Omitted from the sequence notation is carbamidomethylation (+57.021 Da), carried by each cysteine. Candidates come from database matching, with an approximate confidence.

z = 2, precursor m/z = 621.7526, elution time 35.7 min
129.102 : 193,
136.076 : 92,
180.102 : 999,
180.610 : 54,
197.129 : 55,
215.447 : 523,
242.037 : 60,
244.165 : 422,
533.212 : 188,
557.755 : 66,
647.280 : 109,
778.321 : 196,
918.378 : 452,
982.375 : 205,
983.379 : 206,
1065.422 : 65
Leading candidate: IM[Oxidation]GM[Oxidation]MCNEPK (prob. 85%) or anything else (prob. 15%)
Modified residues: oxidation on M2 and oxidation on M4
Monoisotopic mass: 1241.4913 Da
Bonds covered: 4 of 9
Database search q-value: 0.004
Protein match: Chaperone protein DnaK (dnaK, B9L8Z0)
Location: 72-81
Observed mass: 1241.491 Da
Order not shown by the fragments: I1-M2, G3-M4, C6-E8, P9-K10
Fragment matches: 244.165 y2+, 647.280 y5+, 778.321 y6+, 982.375 y8+, 129.102 y1-H2O+, 918.378 y8-CH4SO+, 1065.422 y9-CH4SO+, 197.129 b2-CH4SO+, 983.379 y8+ M+1

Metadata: Species of origin: Nautilia sp. PV-1. Enzyme used for proteolysis: trypsin. Acquired on Q Exactive HF.